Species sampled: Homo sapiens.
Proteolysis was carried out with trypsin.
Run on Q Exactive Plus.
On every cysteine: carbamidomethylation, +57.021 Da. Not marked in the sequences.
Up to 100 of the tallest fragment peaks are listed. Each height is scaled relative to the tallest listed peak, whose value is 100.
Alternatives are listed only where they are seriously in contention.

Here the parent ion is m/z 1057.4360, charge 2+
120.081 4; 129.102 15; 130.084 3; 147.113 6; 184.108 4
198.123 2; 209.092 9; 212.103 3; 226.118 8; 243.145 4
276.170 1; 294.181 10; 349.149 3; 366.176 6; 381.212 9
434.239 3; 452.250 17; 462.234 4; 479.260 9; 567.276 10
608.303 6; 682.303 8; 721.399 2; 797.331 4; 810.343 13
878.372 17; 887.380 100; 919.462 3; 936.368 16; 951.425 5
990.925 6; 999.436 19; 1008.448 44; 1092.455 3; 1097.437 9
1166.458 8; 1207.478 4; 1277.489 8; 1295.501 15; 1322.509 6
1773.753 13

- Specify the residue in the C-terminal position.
  Residue: lysine (K).

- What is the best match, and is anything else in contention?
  {"NKPGPNIES(ph)GNEDDDASFK": 0.99}

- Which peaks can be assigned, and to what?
  - 147.11: y1
- 294.18: y2
- 381.21: y3
- 452.25: y4
- 567.28: y5
- 682.30: y6
- 797.33: y7
- 1097.44: y10
- 936.37: y17^2
- 243.15: b2
- 721.40: b7
- 129.10: y1-18
- 130.08: y1-17
- 276.17: y2-18
- 434.24: y4-18
- 1166.46: y11-98
- 1295.50: y12-98
- 810.34: y15-98^2
- 1773.75: y17-98
- 887.38: y17-98^2
- 951.43: y18-98^2
- 226.12: b2-17
- 919.46: b9-98
- 999.44: b9-18
- 1008.45: prec-98^2
- 184.11: internal PN-28
- 212.10: internal PN
- 366.18: internal PGPN
- 479.26: internal PGPNI
- 608.30: internal PGPNIE
- 120.08: imm F

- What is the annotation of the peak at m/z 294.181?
  The signal at m/z 294.181 corresponds to y2, namely the last 2 residues (FK), charge 1+.

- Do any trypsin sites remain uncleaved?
  The peptide contains none.

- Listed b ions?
  b2 and b7.

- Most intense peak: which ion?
  At m/z 887.380 the ion is y17-98^2, which denotes the last 17 residues (PGPNIESGNEDDDASFK), charge 2+ after loss of phosphoric acid.